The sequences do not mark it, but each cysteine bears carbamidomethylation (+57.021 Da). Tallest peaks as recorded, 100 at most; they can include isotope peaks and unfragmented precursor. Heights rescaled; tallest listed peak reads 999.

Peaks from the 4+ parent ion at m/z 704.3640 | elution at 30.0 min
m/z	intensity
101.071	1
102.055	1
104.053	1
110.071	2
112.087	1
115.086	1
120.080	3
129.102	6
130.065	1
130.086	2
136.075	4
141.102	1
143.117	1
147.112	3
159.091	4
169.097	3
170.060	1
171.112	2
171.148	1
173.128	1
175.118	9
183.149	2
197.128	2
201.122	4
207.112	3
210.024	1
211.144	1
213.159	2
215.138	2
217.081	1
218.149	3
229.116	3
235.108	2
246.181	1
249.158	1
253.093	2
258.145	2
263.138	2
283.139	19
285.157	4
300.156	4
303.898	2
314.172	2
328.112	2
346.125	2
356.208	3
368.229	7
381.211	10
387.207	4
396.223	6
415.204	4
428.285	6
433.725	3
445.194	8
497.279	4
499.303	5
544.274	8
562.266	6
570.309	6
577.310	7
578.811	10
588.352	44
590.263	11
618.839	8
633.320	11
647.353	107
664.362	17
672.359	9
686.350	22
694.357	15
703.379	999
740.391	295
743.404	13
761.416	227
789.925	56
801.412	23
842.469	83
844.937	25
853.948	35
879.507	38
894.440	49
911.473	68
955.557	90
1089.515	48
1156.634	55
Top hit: GVQASSHNLVDQVWGSNRPAPPSAALR
P(correct): 90%
PTMs: none; Precursor error: -1.9 ppm; Explained intensity: 28%; Backbone bonds with an ion: 11 of 26; Neutral mass: 2813.427 Da; Residues the ladder does not order: G1-Q3, A4-L9, S16-R18, P19-A20, P21-L26
What each peak is: 101.071 -> Q immonium, 110.071 -> H immonium, 112.087 -> R-NH3 immonium, 129.102 -> a2, 141.102 -> internal PA-CO, 159.091 -> W immonium, 169.097 -> internal PA, 175.118 -> y1, 213.159 -> internal LV, 285.157 -> b3, 356.208 -> y7++, 415.204 -> internal GSNR, 499.303 -> y5-H2O, 618.839 -> y12++, 647.353 -> y13++, 740.391 -> y14++, 789.925 -> y15++, 844.937 -> y16-H2O++, 853.948 -> y16++, 879.507 -> y9, 894.440 -> b9, 911.473 -> y17++

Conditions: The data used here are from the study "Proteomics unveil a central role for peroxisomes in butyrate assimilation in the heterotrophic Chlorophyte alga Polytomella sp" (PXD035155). The sample was taken from Polytomella sp. SAG 198.80. Conditions of this sample: strain: SAG 198.80; material: cells; medium: HBP medium with butyrate (1 gC/L); time: exponential growth phase. Digestion enzyme: trypsin. Data were collected on Q Exactive HF.